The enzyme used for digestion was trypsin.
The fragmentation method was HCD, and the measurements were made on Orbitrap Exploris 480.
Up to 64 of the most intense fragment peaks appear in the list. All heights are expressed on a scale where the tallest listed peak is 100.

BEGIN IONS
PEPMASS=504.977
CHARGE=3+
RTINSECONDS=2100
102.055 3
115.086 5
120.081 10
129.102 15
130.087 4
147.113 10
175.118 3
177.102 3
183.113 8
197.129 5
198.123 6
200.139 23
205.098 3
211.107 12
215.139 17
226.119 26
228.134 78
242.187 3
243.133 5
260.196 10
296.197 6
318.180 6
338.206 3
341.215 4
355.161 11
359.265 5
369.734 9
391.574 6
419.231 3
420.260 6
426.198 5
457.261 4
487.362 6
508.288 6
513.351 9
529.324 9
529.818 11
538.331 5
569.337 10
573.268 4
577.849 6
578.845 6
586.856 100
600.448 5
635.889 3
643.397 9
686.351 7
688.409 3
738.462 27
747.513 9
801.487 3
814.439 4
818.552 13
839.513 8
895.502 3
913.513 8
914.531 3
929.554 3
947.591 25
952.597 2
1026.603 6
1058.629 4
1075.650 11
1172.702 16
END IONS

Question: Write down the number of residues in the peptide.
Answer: The peptide is 13 residues long.

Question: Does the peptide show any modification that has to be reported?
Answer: Nope.

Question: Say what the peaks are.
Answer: imm. E = 102.06, imm. F = 120.08, y1-18 = 129.10, y1-17 = 130.09, y1 = 147.11, int PQ-28 = 198.12, a2 = 200.14, b2-17 = 211.11, int PQ = 226.12, b2 = 228.13, y2-18 = 242.19, y2 = 260.20, b3 = 341.22, int PQE = 355.16, y3 = 359.27, y10^3+ = 391.57, b4-18 = 420.26, int PQEA = 426.20, y4 = 487.36, y9-18^2+ = 529.32, y9-17^2+ = 529.82, y9^2+ = 538.33, int PQEAF = 573.27, y10-18^2+ = 577.85, y10^2+ = 586.86, y5 = 600.45, y11^2+ = 643.40, int PQEAFI = 686.35, y6 = 747.51, y7 = 818.55, y8 = 947.59, y9-17 = 1058.63, y9 = 1075.65, y10 = 1172.70

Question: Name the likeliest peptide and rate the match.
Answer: INIPQEAFIKVLK
Est. probability: 99%
Runners-up: n/a